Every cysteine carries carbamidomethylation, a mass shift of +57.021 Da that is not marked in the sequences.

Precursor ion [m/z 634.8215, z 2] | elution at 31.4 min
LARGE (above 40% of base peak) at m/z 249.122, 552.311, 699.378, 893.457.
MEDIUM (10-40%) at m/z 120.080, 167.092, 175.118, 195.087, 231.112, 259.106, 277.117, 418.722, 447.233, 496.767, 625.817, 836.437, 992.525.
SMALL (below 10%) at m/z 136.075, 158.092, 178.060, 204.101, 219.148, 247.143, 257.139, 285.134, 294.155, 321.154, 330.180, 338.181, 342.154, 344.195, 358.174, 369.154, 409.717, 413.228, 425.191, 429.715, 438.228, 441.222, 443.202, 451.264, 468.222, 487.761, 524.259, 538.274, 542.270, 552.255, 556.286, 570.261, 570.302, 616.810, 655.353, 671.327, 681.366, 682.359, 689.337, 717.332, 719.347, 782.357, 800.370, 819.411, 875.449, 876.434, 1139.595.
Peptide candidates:
1. EFVGHFTLYR [99%]
Formula: C61H85N15O15
Calculated mass: 1267.6350 Da
Error: -5.1 ppm
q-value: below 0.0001
From protein: SprB (sprB, A1E5U5)
Residues: 6488-6497
Organism: Flavobacterium johnsoniae
Order not fixed by the main ion series: none
Peak assignments: 893.457 is y7; 699.378 is y5; 249.122 is a2; 552.311 is y4; 992.525 is y8; 277.117 is b2; 418.722 is y6 2+; 836.437 is y6; 175.118 is y1; 195.087 is internal GH; 447.233 is y7 2+; 625.817 is precursor-H2O 2+; 496.767 is y8 2+; 167.092 is internal GH-CO; 259.106 is b2-H2O; 120.080 is F immonium; 451.264 is y3; 321.154 is y2-NH3; 338.181 is y2; 552.255 is b5-H2O; 542.270 is a5; 342.154 is internal GHF; 294.155 is internal VGH; 570.302 is y9 2+; 285.134 is internal HF; 257.139 is internal HF-CO; 136.075 is Y immonium; 358.174 is b3-H2O; 219.148 is internal FV-CO; 681.366 is y5-H2O; 158.092 is y1-NH3; 441.222 is internal FVGH; 682.359 is y5-NH3; 876.434 is y7-NH3; 487.761 is y8-H2O 2+; 819.411 is y6-NH3; 570.261 is b5; 443.202 is internal GHFT; 800.370 is b7-H2O; 689.337 is a6; 247.143 is internal FV; 717.332 is b6; 875.449 is y7-H2O; 409.717 is y6-H2O 2+; 438.228 is y7-H2O 2+; 1139.595 is y9

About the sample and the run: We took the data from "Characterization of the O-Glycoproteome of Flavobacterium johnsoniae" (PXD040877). organism=Flavobacterium johnsoniae UW101. Recorded for this sample: strain: UW101; material: soluble fraction; extract: SDS-PAGE gel bands, trypsin digest. The digesting enzyme was trypsin. The experiment used Orbitrap Fusion Lumos as its mass spectrometer.